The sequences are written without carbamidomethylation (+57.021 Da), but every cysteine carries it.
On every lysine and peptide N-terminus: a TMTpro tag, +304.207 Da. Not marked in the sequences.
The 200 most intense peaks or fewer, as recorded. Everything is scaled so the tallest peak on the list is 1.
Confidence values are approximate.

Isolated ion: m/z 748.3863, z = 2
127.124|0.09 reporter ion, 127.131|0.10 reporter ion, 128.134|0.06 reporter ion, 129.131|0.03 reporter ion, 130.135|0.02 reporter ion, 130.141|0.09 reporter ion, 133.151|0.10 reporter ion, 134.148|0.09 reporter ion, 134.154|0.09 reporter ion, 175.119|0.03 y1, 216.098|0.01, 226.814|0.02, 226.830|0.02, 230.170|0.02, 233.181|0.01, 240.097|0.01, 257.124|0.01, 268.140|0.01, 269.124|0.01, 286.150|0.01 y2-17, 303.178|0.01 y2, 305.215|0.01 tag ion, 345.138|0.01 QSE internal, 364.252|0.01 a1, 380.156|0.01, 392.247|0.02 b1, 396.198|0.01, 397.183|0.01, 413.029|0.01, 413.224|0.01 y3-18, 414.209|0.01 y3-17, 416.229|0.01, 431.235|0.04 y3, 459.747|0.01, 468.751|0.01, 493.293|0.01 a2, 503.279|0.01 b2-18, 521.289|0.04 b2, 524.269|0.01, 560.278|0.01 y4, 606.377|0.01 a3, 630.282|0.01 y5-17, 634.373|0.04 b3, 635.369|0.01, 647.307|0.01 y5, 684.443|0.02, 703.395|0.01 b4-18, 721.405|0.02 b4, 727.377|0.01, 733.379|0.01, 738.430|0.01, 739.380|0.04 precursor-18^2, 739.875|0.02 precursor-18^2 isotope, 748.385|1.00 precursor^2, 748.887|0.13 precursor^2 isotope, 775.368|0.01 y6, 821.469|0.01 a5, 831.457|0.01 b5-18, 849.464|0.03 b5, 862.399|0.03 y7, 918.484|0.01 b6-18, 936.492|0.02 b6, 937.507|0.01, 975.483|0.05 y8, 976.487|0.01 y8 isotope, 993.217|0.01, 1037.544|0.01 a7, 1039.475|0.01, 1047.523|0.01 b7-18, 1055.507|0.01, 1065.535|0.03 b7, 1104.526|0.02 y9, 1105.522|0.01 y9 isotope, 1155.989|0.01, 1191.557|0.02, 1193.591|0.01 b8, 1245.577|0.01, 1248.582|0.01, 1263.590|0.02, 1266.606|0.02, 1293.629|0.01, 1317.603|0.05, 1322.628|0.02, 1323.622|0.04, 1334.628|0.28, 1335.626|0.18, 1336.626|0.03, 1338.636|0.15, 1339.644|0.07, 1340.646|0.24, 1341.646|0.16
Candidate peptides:
* SELSQSEQQR - confident
Modifications: only the fixed ones | Mass error: -1.2 ppm | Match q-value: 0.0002 | Measured neutral mass: 1494.758 Da | Order not fixed by the main ion series: none

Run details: Digestion was done with trypsin. The instrument used was Orbitrap Fusion Lumos.